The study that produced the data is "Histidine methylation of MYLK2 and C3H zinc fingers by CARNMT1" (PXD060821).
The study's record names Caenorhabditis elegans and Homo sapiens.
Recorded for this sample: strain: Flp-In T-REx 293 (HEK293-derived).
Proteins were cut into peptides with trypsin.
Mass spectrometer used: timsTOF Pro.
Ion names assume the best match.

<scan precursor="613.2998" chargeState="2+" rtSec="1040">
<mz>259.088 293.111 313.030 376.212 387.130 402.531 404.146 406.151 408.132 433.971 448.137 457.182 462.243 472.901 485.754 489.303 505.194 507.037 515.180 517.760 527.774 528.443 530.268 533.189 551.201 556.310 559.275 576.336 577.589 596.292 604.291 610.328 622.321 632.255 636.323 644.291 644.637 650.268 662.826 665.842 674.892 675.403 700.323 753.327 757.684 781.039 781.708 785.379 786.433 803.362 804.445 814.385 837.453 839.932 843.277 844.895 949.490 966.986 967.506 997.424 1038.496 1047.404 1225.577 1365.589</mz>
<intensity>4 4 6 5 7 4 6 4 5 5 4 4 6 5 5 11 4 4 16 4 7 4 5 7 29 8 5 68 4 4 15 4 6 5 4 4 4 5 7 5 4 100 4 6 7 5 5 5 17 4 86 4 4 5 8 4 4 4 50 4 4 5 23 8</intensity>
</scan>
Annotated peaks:
y3	376.212
y4	489.303
y5	576.336
y6	675.403
y7	804.445
y8	967.506
y9++	527.774
b2	259.088
b4	551.201
b5	650.268
y7-H2O	786.433
y8-H2O	949.490
b3-H2O	404.146
b4-H2O	533.189
b5-H2O	632.255
parent-H2O++	604.291
internal-YE	293.111
Best candidate: (+42.01)-ESYEVSLTQK
Reliability: 80%
Next best: none of these (20%)